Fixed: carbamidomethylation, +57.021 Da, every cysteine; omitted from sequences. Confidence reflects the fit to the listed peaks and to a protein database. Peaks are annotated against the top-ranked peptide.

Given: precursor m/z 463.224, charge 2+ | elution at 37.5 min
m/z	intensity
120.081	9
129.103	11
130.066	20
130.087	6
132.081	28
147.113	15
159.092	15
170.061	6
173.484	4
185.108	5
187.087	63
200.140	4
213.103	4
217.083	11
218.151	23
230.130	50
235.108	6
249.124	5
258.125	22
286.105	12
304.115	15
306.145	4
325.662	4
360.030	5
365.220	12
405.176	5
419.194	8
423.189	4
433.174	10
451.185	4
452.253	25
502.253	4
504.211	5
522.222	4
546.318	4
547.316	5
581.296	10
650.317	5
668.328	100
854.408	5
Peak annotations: 147.113 y1 +K, 218.151 y2 +A, 365.220 y3 +F, 452.253 y4 +S, 581.296 y5 +E, 668.328 y6 +S, 854.408 y7 +W, 258.125 b2 +AW, 129.103 y1-H2O, 130.087 y1-NH3, 200.140 y2-H2O, 650.317 y6-H2O, 325.662 y6-H2O^2, 419.194 y7-NH3^2, 230.130 a2, 217.083 internal SE, 235.108 internal SF, 286.105 internal SES-H2O, 304.115 internal SES, 306.145 internal SFA, 451.185 internal SESF, 120.081 imm(F), 159.092 imm(W)
Matches:
1) AWSESFAK - 0.99
Calculated monoisotopic mass: 924.4341 Da
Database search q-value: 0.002
Precursor neutral mass: 924.433 Da
Residues the ladder does not order: none

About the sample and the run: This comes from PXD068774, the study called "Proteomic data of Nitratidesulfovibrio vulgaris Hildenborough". Sample source (organism): Nitratidesulfovibrio vulgaris str. Hildenborough. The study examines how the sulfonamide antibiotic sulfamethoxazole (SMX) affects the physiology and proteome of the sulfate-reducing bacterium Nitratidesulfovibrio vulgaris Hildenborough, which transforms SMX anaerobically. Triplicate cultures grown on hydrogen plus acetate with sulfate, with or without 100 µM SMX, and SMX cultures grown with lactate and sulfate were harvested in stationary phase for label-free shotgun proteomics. The digesting enzyme was trypsin. The instrument in this experiment was Orbitrap Fusion; ions were fragmented by HCD.